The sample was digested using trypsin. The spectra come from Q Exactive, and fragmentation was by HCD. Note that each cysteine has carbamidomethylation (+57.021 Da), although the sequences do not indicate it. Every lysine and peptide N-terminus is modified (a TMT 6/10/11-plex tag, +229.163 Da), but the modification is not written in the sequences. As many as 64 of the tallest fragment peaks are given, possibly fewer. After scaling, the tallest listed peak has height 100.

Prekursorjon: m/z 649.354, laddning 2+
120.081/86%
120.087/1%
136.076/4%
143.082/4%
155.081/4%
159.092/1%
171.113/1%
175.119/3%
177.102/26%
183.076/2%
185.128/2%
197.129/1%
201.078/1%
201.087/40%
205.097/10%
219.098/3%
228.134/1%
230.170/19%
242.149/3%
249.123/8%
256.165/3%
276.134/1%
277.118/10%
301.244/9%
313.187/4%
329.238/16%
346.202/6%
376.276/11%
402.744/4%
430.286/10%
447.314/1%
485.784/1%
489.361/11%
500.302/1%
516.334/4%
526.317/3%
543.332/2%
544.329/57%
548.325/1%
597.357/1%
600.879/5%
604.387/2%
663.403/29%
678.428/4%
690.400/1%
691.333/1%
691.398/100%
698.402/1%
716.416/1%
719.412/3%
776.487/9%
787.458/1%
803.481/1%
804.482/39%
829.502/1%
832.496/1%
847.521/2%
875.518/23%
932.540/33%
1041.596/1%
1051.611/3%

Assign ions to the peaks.
691.40: b4, 120.08: immonium F, 544.33: b3, 201.09: y2-H2O, 804.48: b5, 932.54: b7, 663.40: a4, 177.10: internal GF-CO, 875.52: b6, 230.17: tag ion, 329.24: b1, 277.12: internal FE, 205.10: internal GF, 430.29: b2, 301.24: a1, 776.49: a5, 249.12: internal FE-CO, 516.33: a3, 526.32: b3-H2O, 219.10: y2, 242.15: internal LAG, 847.52: a6, 185.13: internal LA, 276.13: internal AGF, 787.46: b5-NH3

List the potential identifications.
VTNFLAGFEA - 99%

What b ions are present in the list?
b1, b2, b3, b4, b5, b6 and b7.

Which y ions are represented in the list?
y2.

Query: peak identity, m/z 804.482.
The peak at m/z 804.482 belongs to b5, i.e. the first 5 residues (VTNFL), charge 1+.

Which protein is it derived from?
ATP synthase F(1) complex subunit alpha, mitochondrial (ATP5F1A, P25705), residues 544 to 553.